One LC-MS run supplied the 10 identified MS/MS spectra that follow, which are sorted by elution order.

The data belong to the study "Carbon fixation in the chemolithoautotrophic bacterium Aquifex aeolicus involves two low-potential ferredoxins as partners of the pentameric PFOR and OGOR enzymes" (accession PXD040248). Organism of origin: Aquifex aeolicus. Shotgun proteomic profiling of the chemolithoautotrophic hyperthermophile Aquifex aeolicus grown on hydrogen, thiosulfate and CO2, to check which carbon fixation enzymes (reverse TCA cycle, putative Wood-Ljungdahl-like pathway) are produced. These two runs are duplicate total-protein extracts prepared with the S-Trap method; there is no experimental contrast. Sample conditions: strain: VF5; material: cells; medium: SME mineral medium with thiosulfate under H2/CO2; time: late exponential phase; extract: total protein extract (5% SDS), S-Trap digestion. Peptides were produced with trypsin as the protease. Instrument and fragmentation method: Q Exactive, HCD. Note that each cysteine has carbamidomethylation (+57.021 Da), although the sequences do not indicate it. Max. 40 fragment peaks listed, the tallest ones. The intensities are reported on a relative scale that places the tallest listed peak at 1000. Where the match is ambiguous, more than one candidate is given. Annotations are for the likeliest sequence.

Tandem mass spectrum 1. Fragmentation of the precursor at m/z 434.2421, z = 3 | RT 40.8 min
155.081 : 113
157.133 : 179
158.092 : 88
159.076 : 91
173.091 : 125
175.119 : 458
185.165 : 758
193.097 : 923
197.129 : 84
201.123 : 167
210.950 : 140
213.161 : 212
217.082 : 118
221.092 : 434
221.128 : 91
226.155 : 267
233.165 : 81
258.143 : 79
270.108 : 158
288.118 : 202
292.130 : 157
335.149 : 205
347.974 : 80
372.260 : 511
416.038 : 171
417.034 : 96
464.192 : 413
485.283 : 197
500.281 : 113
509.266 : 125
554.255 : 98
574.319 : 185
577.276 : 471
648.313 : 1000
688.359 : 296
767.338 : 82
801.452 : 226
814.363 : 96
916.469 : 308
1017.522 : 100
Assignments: 372.260 is y3 +PKK; 574.319 is y5 +SD; 688.359 is y6 +N; 801.452 is y7 +L; 916.469 is y8 +D; 1017.522 is y9 +T; 509.266 is y9++; 213.161 is b2 +VI; 500.281 is b5 +ATD; 185.165 is a2; 270.108 is int(ATD-H2O); 288.118 is int(ATD)
Match: VIATDLNSDPKK
Confidence: 99%
Explained intensity: 33%; Precursor neutral mass: 1299.704 Da; Residues whose order the peaks leave open: V1-I2, S8-D9, P10-K12

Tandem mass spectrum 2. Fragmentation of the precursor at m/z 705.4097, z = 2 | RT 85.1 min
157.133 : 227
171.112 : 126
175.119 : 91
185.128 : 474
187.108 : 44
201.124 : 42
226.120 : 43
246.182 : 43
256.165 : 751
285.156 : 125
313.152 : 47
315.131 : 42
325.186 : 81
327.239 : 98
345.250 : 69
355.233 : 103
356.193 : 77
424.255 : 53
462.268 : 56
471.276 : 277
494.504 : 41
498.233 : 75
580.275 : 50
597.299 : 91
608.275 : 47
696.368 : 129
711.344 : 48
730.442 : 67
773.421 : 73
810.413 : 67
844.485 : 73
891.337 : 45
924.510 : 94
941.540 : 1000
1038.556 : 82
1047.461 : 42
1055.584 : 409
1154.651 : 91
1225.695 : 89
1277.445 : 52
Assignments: 246.182 is y2 +VK; 345.250 is y3 +V; 730.442 is y7; 844.485 is y8 +N; 941.540 is y9 +P; 471.276 is y9++; 1055.584 is y10 +N; 1154.651 is y11 +V; 1225.695 is y12 +A; 185.128 is b2 +AI; 256.165 is b3 +A; 355.233 is b4 +V; 327.239 is y3-H2O; 924.510 is y9-NH3; 462.268 is y9-H2O++; 1038.556 is y10-NH3; 157.133 is a2; 171.112 is int(AV); 285.156 is int(AVN); 313.152 is int(PNT); 498.233 is int(PNTAN); 597.299 is int(PNTANV)
Match: AIAVNPNTANVVVK
Confidence: 99%
Explained intensity: 81%; Precursor neutral mass: 1408.805 Da; Residues whose order the peaks leave open: A1-I2, T8-V11, V13-K14

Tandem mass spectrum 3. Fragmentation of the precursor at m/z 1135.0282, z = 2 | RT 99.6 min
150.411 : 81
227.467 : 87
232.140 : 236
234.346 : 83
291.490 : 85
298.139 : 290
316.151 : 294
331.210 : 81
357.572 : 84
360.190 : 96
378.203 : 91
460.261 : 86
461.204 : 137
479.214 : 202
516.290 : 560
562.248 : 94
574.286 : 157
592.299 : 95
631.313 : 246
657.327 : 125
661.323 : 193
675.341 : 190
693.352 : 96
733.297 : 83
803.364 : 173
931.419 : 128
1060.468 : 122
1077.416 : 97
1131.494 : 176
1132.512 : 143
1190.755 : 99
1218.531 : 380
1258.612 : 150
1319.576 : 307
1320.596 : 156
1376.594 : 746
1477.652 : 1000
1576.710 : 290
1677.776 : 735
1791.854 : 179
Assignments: 232.140 is y2 +GR; 331.210 is y3 +V; 516.290 is y5 +GQ; 631.313 is y6 +D; 803.364 is y8 +GD; 931.419 is y9 +Q; 1060.468 is y10 +E; 1131.494 is y11 +A; 1218.531 is y12 +S; 1319.576 is y13 +T; 1376.594 is y14 +G; 1477.652 is y15 +T; 1576.710 is y16 +V; 1677.776 is y17 +T; 316.151 is b3 +ESV; 479.214 is b4 +Y; 592.299 is b5 +I; 693.352 is b6 +T; 298.139 is b3-H2O; 461.204 is b4-H2O; 574.286 is b5-H2O; 675.341 is b6-H2O; 360.190 is int(YIT-H2O); 378.203 is int(YIT)
Match: ESVYITVTGTSAEQGDDGQVGR
Confidence: 99%
Explained intensity: 79%; Precursor neutral mass: 2268.042 Da; Residues whose order the peaks leave open: E1-V3, G15-D16, G18-Q19, G21-R22

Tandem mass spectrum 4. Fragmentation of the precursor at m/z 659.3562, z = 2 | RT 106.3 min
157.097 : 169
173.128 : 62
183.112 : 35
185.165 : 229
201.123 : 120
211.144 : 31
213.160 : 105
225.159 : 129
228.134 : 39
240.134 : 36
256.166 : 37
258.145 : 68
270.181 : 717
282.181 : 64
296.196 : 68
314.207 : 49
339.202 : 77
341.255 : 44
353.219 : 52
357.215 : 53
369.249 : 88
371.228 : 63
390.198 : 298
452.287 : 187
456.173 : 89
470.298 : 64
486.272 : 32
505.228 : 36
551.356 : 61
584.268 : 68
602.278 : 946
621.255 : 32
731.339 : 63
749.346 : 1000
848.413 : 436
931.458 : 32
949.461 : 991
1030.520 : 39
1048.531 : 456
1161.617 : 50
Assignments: 390.198 is y4; 505.228 is y5 +D; 602.278 is y6 +P; 749.346 is y7 +F; 848.413 is y8 +V; 949.461 is y9 +T; 1048.531 is y10 +V; 1161.617 is y11 +I; 157.097 is b2 +GV; 270.181 is b3 +I; 369.249 is b4 +V; 470.298 is b5 +T; 258.145 is y2-H2O; 584.268 is y6-H2O; 731.339 is y7-H2O; 931.458 is y9-H2O; 1030.520 is y10-H2O; 452.287 is b5-H2O; 551.356 is b6-H2O; 341.255 is a4; 173.128 is int(VT-CO); 183.112 is int(VT-H2O); 185.165 is int(VI-CO); 201.123 is int(VT); 213.160 is int(VI); 296.196 is int(IVT-H2O); 314.207 is int(IVT); 456.173 is int(PDGGE)
Match: GVIVTVFPDGGEK
Confidence: 99%
Explained intensity: 91%; Precursor neutral mass: 1316.698 Da; Residues whose order the peaks leave open: G1-V2, G10-K13

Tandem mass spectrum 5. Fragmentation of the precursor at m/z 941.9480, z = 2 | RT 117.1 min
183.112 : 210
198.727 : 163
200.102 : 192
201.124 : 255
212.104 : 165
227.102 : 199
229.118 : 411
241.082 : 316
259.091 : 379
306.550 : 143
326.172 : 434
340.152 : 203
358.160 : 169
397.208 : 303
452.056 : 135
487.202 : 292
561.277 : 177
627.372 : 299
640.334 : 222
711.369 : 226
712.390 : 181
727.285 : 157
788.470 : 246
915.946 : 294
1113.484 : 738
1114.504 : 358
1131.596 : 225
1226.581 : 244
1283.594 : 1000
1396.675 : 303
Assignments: 1113.484 is y9; 1226.581 is y10 +I; 1283.594 is y11 +G; 1396.675 is y12 +I; 229.118 is b2 +EV; 358.160 is b3 +E; 487.202 is b4 +E; 340.152 is b3-H2O; 201.124 is a2; 241.082 is int(EE-H2O); 259.091 is int(EE)
Match: EVEEIGISSEEYEELK
Confidence: 90%
Explained intensity: 50%; Precursor neutral mass: 1881.881 Da; Residues whose order the peaks leave open: E1-V2, S8-K16

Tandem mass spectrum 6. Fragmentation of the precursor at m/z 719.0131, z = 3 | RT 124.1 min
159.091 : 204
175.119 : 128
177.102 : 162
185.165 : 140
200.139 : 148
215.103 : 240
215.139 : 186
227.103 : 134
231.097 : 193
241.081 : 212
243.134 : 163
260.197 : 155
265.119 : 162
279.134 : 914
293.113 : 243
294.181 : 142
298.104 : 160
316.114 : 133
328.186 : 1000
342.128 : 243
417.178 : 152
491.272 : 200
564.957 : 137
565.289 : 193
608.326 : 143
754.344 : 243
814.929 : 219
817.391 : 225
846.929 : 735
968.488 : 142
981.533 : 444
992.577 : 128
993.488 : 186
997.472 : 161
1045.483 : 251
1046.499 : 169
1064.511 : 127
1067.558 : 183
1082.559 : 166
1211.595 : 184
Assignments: 294.181 is y2 +FK; 754.344 is y6; 1082.559 is y9 +TVK; 846.929 is y15++; 316.114 is b3 +EEG; 814.929 is y15-CH4SO++; 241.081 is b2-H2O; 298.104 is b3-H2O; 231.097 is a2; 342.128 is int(PED)
Match: EEGFPEDVGITVKPM[Oxidation]SEFK
Confidence: 90%
Explained intensity: 26%; Precursor neutral mass: 2154.017 Da; Residues whose order the peaks leave open: E1-G3, P5-I10, T11-K13, P14-E17, F18-K19

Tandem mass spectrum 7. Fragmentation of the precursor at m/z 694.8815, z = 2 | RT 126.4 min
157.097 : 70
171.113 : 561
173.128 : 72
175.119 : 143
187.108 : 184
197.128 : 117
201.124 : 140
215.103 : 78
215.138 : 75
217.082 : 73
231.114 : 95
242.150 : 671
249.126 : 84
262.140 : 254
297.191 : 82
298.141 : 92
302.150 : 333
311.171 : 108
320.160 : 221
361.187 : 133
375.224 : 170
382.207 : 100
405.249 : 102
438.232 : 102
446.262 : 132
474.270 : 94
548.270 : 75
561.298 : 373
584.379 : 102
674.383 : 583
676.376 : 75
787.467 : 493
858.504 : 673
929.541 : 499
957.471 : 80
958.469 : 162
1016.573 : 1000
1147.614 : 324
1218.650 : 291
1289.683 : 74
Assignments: 175.119 is y1 +R; 361.187 is y3 +GE; 474.270 is y4 +L; 561.298 is y5 +S; 674.383 is y6 +L; 787.467 is y7 +I; 858.504 is y8 +A; 929.541 is y9 +A; 1016.573 is y10 +S; 1147.614 is y11 +M; 1218.650 is y12 +A; 1289.683 is y13 +A; 171.113 is b2 +VA; 242.150 is b3 +A; 173.128 is int(LS-CO); 201.124 is int(LS)
Match: VAAMSAAILSLGER
Confidence: 99%
Explained intensity: 67%; Precursor neutral mass: 1387.748 Da; Residues whose order the peaks leave open: G12-E13

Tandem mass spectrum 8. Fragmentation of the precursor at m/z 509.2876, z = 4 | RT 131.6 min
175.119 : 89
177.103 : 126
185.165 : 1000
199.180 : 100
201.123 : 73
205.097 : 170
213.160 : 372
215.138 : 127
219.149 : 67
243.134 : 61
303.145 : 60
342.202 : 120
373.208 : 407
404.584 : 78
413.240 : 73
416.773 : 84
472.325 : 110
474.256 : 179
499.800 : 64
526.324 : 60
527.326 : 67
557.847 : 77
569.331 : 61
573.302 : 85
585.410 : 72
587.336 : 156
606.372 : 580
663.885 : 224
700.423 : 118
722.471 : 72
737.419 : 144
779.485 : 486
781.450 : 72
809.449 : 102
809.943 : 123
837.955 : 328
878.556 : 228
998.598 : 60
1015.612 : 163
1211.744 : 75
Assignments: 175.119 is y1 +R; 472.325 is y4 +ILA; 585.410 is y5 +I; 722.471 is y6 +H; 779.485 is y7 +G; 878.556 is y8 +V; 1015.612 is y9 +H; 557.847 is y10++ +V; 1211.744 is y11 +P; 606.372 is y11++; 404.584 is y11+++; 663.885 is y12++ +D; 737.419 is y13++ +F; 809.449 is y15++ +GS; 837.955 is y16++ +G; 213.160 is b2 +IV; 998.598 is y9-NH3; 499.800 is y9-NH3++; 185.165 is a2; 177.103 is int(FG-CO); 205.097 is int(FG)
Match: IVFGGSFDPVHVGHIILAR
Confidence: 99%
Explained intensity: 69%; Precursor neutral mass: 2033.121 Da; Residues whose order the peaks leave open: I1-V2, G5-S6, I16-A18
Apparently also in the isolation window: LVEIAPSLILTPEK, 3+, precursor 508.31. Ions: 342.202 is b3; 373.208 is y3; 474.256 is y4; 526.324 is b5; 587.336 is y5; 700.423 is y6

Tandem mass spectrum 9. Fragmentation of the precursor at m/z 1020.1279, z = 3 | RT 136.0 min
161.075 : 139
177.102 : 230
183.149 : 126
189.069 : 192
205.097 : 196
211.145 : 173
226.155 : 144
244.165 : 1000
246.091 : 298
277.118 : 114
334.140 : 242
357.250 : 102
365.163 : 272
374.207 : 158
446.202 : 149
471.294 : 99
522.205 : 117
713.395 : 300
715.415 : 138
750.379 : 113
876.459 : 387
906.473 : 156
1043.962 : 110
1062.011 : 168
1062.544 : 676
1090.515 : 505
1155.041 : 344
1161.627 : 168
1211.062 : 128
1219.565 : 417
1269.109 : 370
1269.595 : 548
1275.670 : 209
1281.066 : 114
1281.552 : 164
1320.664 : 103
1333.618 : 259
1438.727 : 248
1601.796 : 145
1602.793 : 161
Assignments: 244.165 is y2 +PK; 357.250 is y3 +I; 471.294 is y4 +N; 715.415 is y6 +ML; 1062.011 is y17++; 1090.515 is y18++ +G; 1155.041 is y19++ +E; 1219.565 is y20++ +E; 1269.109 is y21++ +V; 1333.618 is y22++ +E; 189.069 is b2 +GM; 246.091 is b3 +G; 522.205 is b5 +FE; 226.155 is y2-H2O; 1211.062 is y20-NH3++; 161.075 is a2; 177.102 is int(GF-CO); 183.149 is int(IP-CO); 205.097 is int(GF); 211.145 is int(IP); 277.118 is int(FE); 334.140 is int(GFE)
Match: GMGFEVEEGPEVEREEYNFDMLNIPK
Confidence: 90%
Explained intensity: 57%; Precursor neutral mass: 3057.362 Da; Residues whose order the peaks leave open: G1-M2, P10-D20, M21-L22, P25-K26

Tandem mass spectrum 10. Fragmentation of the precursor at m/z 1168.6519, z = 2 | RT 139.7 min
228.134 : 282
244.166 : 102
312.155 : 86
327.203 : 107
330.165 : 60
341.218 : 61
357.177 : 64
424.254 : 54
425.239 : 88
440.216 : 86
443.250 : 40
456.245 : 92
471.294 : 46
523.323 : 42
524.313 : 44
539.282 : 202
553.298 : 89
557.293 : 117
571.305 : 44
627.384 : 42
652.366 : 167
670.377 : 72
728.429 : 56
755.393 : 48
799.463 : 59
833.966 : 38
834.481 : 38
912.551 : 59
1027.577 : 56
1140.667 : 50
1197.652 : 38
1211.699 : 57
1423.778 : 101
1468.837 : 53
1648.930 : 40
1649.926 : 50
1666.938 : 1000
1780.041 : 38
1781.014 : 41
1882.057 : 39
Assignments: 244.166 is y2 +PK; 471.294 is y5 +GGI; 627.384 is y7 +GV; 728.429 is y8 +T; 799.463 is y9 +A; 912.551 is y10 +I; 1027.577 is y11 +D; 1140.667 is y12 +L; 1211.699 is y13 +A; 1468.837 is y16 +GSL; 1666.938 is y18 +PT; 833.966 is y18++; 228.134 is b2 +VQ; 327.203 is b3 +V; 456.245 is b4 +E; 557.293 is b5 +T; 670.377 is b6 +I; 1648.930 is y18-H2O; 539.282 is b5-H2O; 652.366 is b6-H2O; 312.155 is int(VET-H2O); 330.165 is int(VET); 357.177 is int(QVE); 443.250 is int(VETI); 1649.926 is y18-H2O iso1
Match: VQVETIPTGSLALDIATGVGGIPK
Confidence: 99%
Explained intensity: 78%; Precursor neutral mass: 2335.289 Da; Residues whose order the peaks leave open: V1-Q2, P7-T8, G9-L11, G18-V19, G20-I22, P23-K24